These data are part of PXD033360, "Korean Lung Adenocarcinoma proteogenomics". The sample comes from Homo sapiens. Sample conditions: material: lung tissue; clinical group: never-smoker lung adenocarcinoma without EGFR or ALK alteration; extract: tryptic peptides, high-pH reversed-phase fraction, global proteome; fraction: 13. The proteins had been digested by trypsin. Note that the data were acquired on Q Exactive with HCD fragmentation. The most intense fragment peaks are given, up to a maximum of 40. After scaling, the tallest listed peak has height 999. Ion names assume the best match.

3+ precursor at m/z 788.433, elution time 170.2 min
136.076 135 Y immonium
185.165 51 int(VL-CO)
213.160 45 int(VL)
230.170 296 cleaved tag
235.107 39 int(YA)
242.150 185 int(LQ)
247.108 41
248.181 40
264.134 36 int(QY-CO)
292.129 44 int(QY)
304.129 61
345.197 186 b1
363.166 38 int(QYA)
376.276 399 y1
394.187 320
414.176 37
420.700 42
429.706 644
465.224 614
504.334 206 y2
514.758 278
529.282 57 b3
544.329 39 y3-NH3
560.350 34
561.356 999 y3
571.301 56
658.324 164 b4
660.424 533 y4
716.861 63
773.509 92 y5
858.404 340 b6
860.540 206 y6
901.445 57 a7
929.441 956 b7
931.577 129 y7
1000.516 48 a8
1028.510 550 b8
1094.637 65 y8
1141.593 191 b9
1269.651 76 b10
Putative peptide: (+229.16)-DPSEEAAVLQYASLVGQK(+229.16) [secure, 99%]
PTMs: a TMT 6/10/11-plex tag on the N-terminus and a TMT 6/10/11-plex tag on K18
Theoretical neutral mass: 2362.2786 Da
Matched intensity: 73%
Backbone bonds with an ion: 15 of 17
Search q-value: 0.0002
Taxon: Homo sapiens
Stretches of unproven order: P2-S3, E5-A6